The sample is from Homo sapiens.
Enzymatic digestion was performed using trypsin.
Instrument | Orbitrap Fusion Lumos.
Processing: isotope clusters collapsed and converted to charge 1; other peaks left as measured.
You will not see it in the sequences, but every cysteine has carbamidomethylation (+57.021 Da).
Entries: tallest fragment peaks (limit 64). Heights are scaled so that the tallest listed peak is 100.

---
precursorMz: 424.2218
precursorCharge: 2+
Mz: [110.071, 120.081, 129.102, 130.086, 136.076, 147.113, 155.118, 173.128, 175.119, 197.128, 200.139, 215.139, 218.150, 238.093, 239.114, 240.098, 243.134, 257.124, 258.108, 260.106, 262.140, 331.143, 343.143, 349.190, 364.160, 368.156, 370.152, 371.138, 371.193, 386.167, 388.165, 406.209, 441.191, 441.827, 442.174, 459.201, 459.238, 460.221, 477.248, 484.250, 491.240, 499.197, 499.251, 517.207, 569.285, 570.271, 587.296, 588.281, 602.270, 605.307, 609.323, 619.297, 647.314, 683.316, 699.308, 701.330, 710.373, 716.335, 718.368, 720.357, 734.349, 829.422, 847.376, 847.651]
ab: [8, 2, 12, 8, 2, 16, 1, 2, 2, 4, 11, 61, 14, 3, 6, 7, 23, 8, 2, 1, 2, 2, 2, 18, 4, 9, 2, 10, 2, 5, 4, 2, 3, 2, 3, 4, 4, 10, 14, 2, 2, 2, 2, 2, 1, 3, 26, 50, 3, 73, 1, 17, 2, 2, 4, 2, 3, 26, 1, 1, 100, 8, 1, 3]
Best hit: LEQQMAK (0.99)
Modifications: none | Formula: C35H62N10O12S | Calculated monoisotopic mass: 846.4269 Da | Intensity explained: 77% | Backbone bonds with an ion: 6 of 6 | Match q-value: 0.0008 | Protein's organism: Homo sapiens | Order not shown by the fragments: none
Fragment annotation: 129.10 is y1-18; 130.09 is y1-17; 147.11 is y1; 200.14 is y2-18; 215.14 is a2; 218.15 is y2; 240.10 is int EQ-18; 243.13 is b2; 257.12 is int QQ; 258.11 is int EQ; 260.11 is int QM; 331.14 is int QMA; 349.19 is y3; 368.16 is int EQQ-18; 371.19 is b3; 386.17 is int EQQ; 388.17 is int QQM; 459.20 is int QQMA; 459.24 is y4-18; 460.22 is y4-17; 477.25 is y4; 499.25 is b4; 517.21 is int EQQM; 588.28 is y5-17; 605.31 is y5; 683.32 is b6-18; 701.33 is b6; 716.34 is y6-18; 734.35 is y6